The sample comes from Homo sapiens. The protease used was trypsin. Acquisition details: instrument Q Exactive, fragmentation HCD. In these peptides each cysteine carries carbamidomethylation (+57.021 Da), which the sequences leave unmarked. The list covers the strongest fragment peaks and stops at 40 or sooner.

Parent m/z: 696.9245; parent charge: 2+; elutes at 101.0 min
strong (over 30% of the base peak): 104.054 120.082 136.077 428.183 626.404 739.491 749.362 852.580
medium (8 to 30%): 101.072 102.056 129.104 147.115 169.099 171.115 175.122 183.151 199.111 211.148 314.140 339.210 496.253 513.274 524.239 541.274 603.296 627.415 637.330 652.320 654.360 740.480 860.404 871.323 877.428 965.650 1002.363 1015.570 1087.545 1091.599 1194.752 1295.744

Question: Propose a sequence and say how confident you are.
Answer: PTDNILIPQLIR
P(correct): 0.99

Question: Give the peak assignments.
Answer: {"y1 +R": 175.122, "y5": 626.404, "y6 +I": 739.491, "y7 +L": 852.580, "y8 +I": 965.650, "y10 +DN": 1194.752, "y11 +T": 1295.744, "b2 +PT": 199.111, "b3 +D": 314.140, "b4 +N": 428.183, "b5 +I": 541.274, "b6 +L": 654.360, "b5-NH3": 524.239, "b6-NH3": 637.330, "a2": 171.115, "a5": 513.274, "int IPQ": 339.210, "Q immonium": 101.072}

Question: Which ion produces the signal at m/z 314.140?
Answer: m/z 314.140 represents b3, namely the first 3 residues (PTD), charge 1+.

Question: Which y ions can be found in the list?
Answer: y1, y5, y6, y7, y8, y10 and y11.

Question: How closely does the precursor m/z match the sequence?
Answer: With a calculated m/z of 696.9141, the error comes to +14.9 ppm.